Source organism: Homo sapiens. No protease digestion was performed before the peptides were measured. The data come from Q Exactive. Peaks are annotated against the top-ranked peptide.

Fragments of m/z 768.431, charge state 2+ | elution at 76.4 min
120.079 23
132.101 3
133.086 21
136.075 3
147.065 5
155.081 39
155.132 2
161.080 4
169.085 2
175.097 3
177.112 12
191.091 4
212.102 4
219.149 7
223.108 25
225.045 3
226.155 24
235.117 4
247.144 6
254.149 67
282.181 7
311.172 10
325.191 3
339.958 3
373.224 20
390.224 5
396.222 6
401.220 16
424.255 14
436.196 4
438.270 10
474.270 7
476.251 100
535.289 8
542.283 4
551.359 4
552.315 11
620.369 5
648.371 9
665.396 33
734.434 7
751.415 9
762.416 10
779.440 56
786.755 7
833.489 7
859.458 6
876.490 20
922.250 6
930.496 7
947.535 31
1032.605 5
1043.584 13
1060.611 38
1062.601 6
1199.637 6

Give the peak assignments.
* 223.108 = y2+ +FG
* 476.251 = y5+ +PGV
* 212.102 = b2+ +NP
* 311.172 = b3+ +V
* 424.255 = b4+ +L
* 552.315 = b5+ +Q
* 665.396 = b6+ +L
* 779.440 = b7+ +N
* 876.490 = b8+ +P
* 947.535 = b9+ +A
* 1060.611 = b10+ +L
* 535.289 = b5-NH3+
* 648.371 = b6-NH3+
* 762.416 = b7-NH3+
* 859.458 = b8-NH3+
* 930.496 = b9-NH3+
* 1043.584 = b10-NH3+
* 155.081 = int(PG)
* 219.149 = int(VF-CO)
* 247.144 = int(VF)
* 254.149 = int(PGV)
* 282.181 = int(PAL)
* 396.222 = int(LNPA)
* 401.220 = int(PGVF)
* 438.270 = int(PVLQ)
* 551.359 = int(PVLQL)
* 120.079 = Imm-F

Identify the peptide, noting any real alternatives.
NPVLQLNPALPGVFG, firm, 99%